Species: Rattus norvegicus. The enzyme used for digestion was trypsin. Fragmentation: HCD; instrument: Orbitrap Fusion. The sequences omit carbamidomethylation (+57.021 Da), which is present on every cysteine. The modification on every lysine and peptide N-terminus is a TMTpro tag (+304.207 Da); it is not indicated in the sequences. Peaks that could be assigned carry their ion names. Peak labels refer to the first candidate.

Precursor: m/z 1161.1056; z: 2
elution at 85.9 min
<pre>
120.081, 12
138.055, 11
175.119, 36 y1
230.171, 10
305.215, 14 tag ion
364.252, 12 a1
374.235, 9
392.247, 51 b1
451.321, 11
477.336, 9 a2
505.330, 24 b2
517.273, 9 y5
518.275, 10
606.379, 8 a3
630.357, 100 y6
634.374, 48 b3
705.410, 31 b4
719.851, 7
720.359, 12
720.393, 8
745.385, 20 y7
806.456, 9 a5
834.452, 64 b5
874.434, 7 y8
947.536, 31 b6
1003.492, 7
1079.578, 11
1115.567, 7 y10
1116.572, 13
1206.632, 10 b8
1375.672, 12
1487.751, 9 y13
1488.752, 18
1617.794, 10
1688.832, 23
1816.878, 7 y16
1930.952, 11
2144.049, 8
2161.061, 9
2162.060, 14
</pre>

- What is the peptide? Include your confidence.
  SLEAELMQLQEDLAAAER
P(correct): 99%

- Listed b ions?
  b1, b2, b3, b4, b5, b6 and b8.

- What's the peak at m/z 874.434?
  m/z 874.434: y8, the last 8 residues (EDLAAAER), charge 1+.

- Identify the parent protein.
  Myosin-11 (Fragments) (Myh11, Q63862), residues 1039 to 1056.